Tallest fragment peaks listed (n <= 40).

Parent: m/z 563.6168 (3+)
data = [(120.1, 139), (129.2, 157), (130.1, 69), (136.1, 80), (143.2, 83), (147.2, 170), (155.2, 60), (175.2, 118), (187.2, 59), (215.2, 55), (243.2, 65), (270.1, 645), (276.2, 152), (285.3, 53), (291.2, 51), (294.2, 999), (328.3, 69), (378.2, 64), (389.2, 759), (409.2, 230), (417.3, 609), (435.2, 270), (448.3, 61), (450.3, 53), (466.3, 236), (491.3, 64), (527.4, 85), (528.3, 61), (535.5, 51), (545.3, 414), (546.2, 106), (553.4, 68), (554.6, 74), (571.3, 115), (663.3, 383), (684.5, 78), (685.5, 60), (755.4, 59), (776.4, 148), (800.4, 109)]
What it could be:
  AAAAEGVDDLLGDLSSGK [99%]
Modified residues: none
Elemental formula: C70H117N19O29
Theoretical neutral mass: 1687.8265 Da
Precursor error: +1.2 ppm
Intensity explained: 19%
Backbone bonds with an ion: 8 of 17
Precursor neutral mass: 1687.829 Da
Order not fixed by the main ion series: A3-D9, G12-D13, S16-G17
Ions assigned: y7 663.3 | y1 147.2 | y1-H2O 129.2 | y8 776.4 | b9 800.4 | b2 143.2 | y5 491.3 | y4 378.2 | b10-H2O(2+) 448.3 | y2-NH3 187.2 | y3 291.2

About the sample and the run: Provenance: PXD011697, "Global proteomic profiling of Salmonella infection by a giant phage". The sample was obtained from Salmonella phage SPN3US. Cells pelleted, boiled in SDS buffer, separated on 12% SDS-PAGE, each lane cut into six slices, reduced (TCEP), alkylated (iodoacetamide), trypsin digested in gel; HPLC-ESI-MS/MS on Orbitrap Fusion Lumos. Experimental condition: material: cells; medium: M9CA medium with glucose. Proteins were cut into peptides with trypsin. For these measurements the instrument was Orbitrap Fusion Lumos. MS2 resolution: low (0.5 m/z tolerance).